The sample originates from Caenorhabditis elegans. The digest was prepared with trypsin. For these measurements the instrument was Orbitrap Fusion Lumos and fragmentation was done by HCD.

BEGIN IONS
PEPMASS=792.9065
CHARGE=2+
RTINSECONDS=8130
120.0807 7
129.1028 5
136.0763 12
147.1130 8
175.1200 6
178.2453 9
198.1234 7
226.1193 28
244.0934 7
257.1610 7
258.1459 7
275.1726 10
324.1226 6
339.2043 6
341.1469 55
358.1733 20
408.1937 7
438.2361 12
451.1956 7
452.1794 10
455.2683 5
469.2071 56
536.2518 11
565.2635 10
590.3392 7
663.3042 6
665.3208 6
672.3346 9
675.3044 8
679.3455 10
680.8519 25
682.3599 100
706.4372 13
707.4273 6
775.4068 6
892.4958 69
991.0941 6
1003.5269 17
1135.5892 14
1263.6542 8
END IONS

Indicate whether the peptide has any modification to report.
Yes. What should be reported: cyclisation to pyroglutamate on the N-terminus.

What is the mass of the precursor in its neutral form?
1583.798 Da, obtained as 2 × (m/z − 1.00728).

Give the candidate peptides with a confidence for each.
(-17.03)-QLPQDQPLPFYQK (confidence 0.99)

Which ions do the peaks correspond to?
y5+ (682.3599); y7+ (892.4958); internal-PQDQ (469.2071); internal-PQD (341.1469); internal-PQ (226.1193); y11++ (680.8519); y8-NH3+ (1003.5269); y9+ (1135.5892); y3+ (438.2361); imm(Y) (136.0763); internal-PFYQ (536.2518); internal-PQDQPL (679.3455); y2+ (275.1726); b5+ (565.2635); y11-NH3++ (672.3346); y1+ (147.1130); internal-PQ-CO (198.1234); imm(F) (120.0807); internal-PFY (408.1937); internal-QD (244.0934); y2-H2O+ (257.1610); y2-NH3+ (258.1459); internal-LPQ (339.2043); y1-H2O+ (129.1028); internal-PLPF (455.2683)

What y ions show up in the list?
y1, y2, y3, y5, y7, y9 and y11.

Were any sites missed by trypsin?
No site was missed.

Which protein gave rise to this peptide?
Mitochondrial dicarboxylate carrier (slc-25a10, G5EE96), residues 90 to 102.

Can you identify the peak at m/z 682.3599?
m/z 682.3599 is y5+: the last 5 residues (PFYQK), charge 1+.